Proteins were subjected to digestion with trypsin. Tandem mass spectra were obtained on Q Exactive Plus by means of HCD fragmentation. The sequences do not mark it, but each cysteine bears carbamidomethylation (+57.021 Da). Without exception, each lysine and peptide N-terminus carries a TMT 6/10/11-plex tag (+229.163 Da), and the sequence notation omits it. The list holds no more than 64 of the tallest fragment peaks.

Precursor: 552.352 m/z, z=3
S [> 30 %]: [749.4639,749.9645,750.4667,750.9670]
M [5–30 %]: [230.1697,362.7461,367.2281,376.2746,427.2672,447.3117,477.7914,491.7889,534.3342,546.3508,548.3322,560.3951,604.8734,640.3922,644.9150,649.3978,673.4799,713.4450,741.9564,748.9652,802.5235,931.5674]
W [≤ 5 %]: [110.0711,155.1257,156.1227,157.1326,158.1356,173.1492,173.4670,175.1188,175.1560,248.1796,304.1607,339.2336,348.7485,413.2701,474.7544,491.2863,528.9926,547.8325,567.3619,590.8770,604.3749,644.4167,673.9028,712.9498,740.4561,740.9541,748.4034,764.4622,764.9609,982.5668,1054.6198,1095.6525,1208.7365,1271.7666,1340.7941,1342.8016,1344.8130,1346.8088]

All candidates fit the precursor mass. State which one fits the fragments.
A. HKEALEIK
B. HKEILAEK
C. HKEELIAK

C (HKEELIAK).

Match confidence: 0.99
Peak labels: imm(H) (110.07) | tag ion (230.17) | a1 (339.23) | b2++ (362.75) | b1 (367.23) | y1 (376.27) | b3++ (427.27) | y2 (447.31) | b4++ (491.79) | p-H2O+++ (546.35) | b5++ (548.33) | y3 (560.40) | b6++ (604.87) | b7++ (640.39) | y7++ (644.92) | y4 (673.48) | y5 (802.52) | y6 (931.57) | b4 (982.57) | b5 (1095.65) | b6 (1208.74)